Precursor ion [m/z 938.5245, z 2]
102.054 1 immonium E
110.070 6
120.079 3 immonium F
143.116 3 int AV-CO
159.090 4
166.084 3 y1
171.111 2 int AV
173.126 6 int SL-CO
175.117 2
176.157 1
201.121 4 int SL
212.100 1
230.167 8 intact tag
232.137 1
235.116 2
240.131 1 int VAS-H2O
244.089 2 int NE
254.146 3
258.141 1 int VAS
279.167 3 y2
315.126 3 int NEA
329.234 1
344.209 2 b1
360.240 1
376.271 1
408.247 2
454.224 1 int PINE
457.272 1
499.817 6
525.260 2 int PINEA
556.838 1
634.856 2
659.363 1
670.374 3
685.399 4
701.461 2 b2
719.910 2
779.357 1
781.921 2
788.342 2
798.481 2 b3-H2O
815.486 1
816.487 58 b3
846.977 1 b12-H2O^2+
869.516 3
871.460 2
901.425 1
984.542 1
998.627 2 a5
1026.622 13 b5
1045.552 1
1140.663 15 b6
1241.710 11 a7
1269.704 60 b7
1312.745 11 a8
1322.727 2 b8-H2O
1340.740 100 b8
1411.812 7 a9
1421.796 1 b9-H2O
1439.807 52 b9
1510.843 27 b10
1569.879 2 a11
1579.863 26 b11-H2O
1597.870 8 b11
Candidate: (+229.16)-NK(+229.16)DPINEAVASLF
Conf.: 0.99
PTMs: a TMT 6/10/11-plex tag on the N-terminus and a TMT 6/10/11-plex tag on K2; Share of listed intensity explained: 88%; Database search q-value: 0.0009; Taxon: Nematostella vectensis; Neutral mass: 1875.034 Da; Termini: one end was not made by the enzyme

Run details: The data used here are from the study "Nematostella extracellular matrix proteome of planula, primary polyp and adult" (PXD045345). Organism: Nematostella vectensis. Sample conditions: material: decellularized mesoglea (extracellular matrix). The enzyme used for digestion was trypsin. For these measurements the instrument was Q Exactive.